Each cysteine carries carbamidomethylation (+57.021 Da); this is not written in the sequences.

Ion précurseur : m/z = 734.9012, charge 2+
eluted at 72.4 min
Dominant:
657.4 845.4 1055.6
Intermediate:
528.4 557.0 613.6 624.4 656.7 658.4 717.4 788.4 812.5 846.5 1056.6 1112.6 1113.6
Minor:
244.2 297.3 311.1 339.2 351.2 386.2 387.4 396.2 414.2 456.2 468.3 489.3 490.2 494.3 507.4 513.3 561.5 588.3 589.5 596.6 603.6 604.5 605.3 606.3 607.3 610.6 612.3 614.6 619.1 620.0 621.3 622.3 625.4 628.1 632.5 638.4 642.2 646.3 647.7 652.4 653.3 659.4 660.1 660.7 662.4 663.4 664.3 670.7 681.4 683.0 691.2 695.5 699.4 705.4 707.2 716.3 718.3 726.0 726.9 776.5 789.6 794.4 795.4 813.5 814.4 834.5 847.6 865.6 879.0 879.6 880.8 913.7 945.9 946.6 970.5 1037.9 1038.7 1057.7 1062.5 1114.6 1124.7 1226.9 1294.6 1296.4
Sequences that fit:
1. GVSLGPIGMPAGSAVR (99%)
Calculated mass: 1467.7868 Da
Mass error: +0.7 ppm
Matched intensity: 68%
Protein match: Alginate export domain-containing protein (MXAN_0219, Q1DFS2)
Taxon: Myxococcus xanthus
Neutral mass: 1467.788 Da
Labelled peaks:
* 489.3 = y_5
* 657.4 = y_7
* 788.4 = y_8
* 845.4 = y_9
* 1055.6 = y_11
* 528.4 = y_11++
* 1112.6 = y_12
* 557.0 = y_12++
* 613.6 = y_13++
* 656.7 = y_14++
* 244.2 = b_3
* 414.2 = b_5
* 624.4 = b_7
* 681.4 = b_8
* 812.5 = b_9
* 339.2 = b_4-H2O
* 396.2 = b_5-H2O
* 606.3 = b_7-H2O
* 663.4 = b_8-H2O
* 794.4 = b_9-H2O
* 607.3 = b_7-H2O M+1
* 625.4 = b_7 M+1
* 658.4 = y_7 M+1
* 789.6 = y_8 M+1
* 813.5 = b_9 M+1
* 846.5 = y_9 M+1
* 1056.6 = y_11 M+1
* 1113.6 = y_12 M+1

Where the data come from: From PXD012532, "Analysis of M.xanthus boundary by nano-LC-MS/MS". The sample derives from Myxococcus xanthus DK 1622. Sample details: strain: DK1622; material: colony cells from interaction zone; medium: CTT agar (1.5%); pairing: wild type with wild type (non-boundary); genotype: wild type. Digested with trypsin. Instrument used: LTQ Orbitrap Velos. Fragmentation used: CID. Expect fragment mass errors of up to 0.5 m/z.